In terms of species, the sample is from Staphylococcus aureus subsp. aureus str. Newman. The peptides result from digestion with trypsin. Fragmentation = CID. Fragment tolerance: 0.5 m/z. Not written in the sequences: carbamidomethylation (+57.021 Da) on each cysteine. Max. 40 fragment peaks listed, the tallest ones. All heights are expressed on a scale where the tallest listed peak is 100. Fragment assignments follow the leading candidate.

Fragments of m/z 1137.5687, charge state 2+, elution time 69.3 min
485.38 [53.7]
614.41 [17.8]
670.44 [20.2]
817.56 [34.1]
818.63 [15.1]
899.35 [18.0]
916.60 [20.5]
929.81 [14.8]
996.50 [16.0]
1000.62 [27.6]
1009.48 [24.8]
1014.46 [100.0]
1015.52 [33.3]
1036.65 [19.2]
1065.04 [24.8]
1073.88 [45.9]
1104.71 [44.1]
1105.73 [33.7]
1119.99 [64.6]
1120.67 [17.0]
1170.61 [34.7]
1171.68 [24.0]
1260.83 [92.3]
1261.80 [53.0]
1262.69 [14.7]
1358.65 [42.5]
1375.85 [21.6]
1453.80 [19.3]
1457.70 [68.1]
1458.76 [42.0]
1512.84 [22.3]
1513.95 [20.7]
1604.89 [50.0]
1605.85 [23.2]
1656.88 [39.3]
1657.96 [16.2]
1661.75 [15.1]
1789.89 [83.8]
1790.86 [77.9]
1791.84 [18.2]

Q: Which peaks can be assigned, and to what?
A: 485.38 is y5; 670.44 is y7 +GK; 817.56 is y8 +F; 916.60 is y9 +V; 1104.71 is y11 +GM; 1260.83 is y13 +GV; 1375.85 is y14 +D; 1512.84 is y15 +H; 1656.88 is y17 +GS; 1009.48 is y20^2 +CSL; 899.35 is b9; 1014.46 is b10 +D; 1170.61 is b12 +GV; 614.41 is b13^2 +G; 1358.65 is b14 +M; 1457.70 is b15 +V; 1604.89 is b16 +F; 1661.75 is b17 +G; 1789.89 is b18 +K; 996.50 is b10-H2O; 818.63 is y8 13C; 1015.52 is b10 13C; 1105.73 is y11 13C; 1171.68 is b12 13C; 1261.80 is y13 13C; 1458.76 is b15 13C; 1513.95 is y15 13C; 1605.85 is b16 13C; 1657.96 is y17 13C; 1790.86 is b18 13C

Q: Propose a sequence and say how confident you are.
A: GTVCSLGSHDGVGMVFGKPIAGK
Certainty: 99%

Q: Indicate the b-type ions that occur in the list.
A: b9, b10, b12, b13, b14, b15, b16, b17 and b18.

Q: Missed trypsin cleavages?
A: Count: 0.

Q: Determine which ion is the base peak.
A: The ion observed at m/z 1014.46 is b10. It represents the first 10 residues (GTVCSLGSHD), charge 1+.

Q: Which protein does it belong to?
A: Type II NADH:quinone oxidoreductase (SAV0941, Q99VE0), residues 351 to 373.